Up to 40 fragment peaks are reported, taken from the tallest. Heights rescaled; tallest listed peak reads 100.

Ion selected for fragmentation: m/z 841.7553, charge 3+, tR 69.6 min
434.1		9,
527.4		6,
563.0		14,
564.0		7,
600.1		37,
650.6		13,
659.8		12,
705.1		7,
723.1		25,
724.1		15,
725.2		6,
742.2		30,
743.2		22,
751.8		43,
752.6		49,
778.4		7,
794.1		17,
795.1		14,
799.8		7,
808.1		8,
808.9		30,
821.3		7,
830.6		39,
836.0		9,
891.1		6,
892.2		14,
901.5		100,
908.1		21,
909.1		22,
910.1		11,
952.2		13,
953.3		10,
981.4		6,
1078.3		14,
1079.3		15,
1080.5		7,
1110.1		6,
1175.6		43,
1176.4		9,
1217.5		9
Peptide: [TMT6plex]-AAQLEPITYTQGLNAC[Carbamidomethyl]EQMR (90%)
Modifications: a TMT 6/10/11-plex tag on the N-terminus and carbamidomethylation on C16
Theoretical neutral mass: 2522.2460 Da
Mass error: -0.8 ppm
Backbone bonds with an ion: 10 of 19
Protein: Rho-related GTP-binding protein RhoF (Rhof, Q8BYP3)
Location: 147-166
Taxon: Mus musculus
Observed mass: 2522.244 Da
Assigned peaks: y3 (434.1), y4 (563.0), b10^2+ (659.8), y5-H2O (705.1), y5 (723.1), b5 (742.2), b12^2+ (751.8), y6 (794.1), b13^2+ (808.1), b6-H2O (821.3), b15^2+ (901.5), y7 (908.1), y9 (1078.3), b19^2+ (1175.6)

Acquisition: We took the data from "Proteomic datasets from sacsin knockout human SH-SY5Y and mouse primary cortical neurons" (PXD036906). The sample material stems from Mus musculus. Digestion enzyme: trypsin. MS/MS fragmentation: CID. MS2 resolution: low (0.5 m/z tolerance).